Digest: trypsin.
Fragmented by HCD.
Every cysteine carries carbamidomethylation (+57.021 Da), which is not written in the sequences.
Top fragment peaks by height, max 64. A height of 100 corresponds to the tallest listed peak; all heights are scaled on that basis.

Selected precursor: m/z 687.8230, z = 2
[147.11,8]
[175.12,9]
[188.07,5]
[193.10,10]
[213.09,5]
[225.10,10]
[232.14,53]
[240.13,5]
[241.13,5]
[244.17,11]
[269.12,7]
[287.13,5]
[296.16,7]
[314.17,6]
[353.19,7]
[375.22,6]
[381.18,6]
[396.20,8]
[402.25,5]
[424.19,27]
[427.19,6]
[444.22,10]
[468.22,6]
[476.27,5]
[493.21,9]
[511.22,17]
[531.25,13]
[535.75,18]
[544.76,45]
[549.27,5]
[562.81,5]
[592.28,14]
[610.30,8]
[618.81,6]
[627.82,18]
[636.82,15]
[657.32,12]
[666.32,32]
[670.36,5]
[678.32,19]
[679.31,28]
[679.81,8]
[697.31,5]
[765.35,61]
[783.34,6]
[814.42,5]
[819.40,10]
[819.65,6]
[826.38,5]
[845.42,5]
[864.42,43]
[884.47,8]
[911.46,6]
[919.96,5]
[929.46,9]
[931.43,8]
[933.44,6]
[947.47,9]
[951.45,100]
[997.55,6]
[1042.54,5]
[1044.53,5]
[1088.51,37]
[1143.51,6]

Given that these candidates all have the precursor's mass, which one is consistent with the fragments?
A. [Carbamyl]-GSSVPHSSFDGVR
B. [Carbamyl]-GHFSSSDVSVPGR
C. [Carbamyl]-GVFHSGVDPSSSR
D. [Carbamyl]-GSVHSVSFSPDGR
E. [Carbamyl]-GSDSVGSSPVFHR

Answer: D, [Carbamyl]-GSVHSVSFSPDGR.

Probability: 0.99
Annotated peaks: 175.12 is y1 | 188.07 is b2 | 213.09 is internal PD | 225.10 is internal HS | 232.14 is y2 | 269.12 is b3-H2O | 287.13 is b3 | 396.20 is a4 | 424.19 is b4 | 427.19 is y4-NH3 | 444.22 is y4 | 493.21 is b5-H2O | 511.22 is b5 | 531.25 is y5 | 535.75 is y10-H2O²⁺ | 544.76 is y10²⁺ | 592.28 is b6-H2O | 610.30 is b6 | 678.32 is y6 | 679.31 is prec-NH3²⁺ | 765.35 is y7 | 826.38 is b8-H2O | 864.42 is y8 | 931.43 is b9 | 933.44 is y9-H2O | 951.45 is y9 | 1088.51 is y10 | 1143.51 is b11